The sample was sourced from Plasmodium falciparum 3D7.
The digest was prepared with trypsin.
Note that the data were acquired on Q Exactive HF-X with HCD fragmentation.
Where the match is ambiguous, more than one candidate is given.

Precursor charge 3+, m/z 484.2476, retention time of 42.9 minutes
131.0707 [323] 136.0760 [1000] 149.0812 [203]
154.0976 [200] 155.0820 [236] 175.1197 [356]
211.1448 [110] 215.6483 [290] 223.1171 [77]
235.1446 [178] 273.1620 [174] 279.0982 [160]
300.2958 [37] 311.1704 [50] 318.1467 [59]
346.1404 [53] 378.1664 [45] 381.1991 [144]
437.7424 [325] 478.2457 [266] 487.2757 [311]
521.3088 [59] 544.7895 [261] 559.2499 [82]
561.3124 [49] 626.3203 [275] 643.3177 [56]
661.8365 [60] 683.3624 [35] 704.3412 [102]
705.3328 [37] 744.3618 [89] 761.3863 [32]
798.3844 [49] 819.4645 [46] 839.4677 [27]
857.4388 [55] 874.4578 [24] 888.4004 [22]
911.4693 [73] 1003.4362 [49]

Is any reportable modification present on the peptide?
Negative.

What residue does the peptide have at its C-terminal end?
R, that is, arginine.

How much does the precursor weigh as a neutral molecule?
The value is 1449.721 Da, the product of (m/z − 1.00728) and 3.

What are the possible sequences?
QAYDVLTDDVRR
How sure: 0.99

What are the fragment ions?
136.0760 [immonium Y]; 175.1197 [y1]; 437.7424 [y7^2+]; 487.2757 [y8^2+]; 215.6483 [y3^2+]; 626.3203 [y10^2+]; 478.2457 [precursor-H2O^3+]; 544.7895 [y9^2+]; 273.1620 [y4^2+]; 279.0982 [internal YD]; 381.1991 [y6^2+]; 744.3618 [y6-NH3]; 559.2499 [b5-H2O]; 661.8365 [y11^2+]; 643.3177 [y5-NH3]; 346.1404 [b3-NH3]; 1003.4362 [b9-H2O]; 378.1664 [internal YDV]; 761.3863 [y6]

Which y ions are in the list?
y1, y3, y4, y6, y7, y8, y9, y10 and y11.

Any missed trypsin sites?
After R11; 1 in total.

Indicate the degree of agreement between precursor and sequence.
Calculation gives m/z 484.2477, hence an error of -0.2 ppm.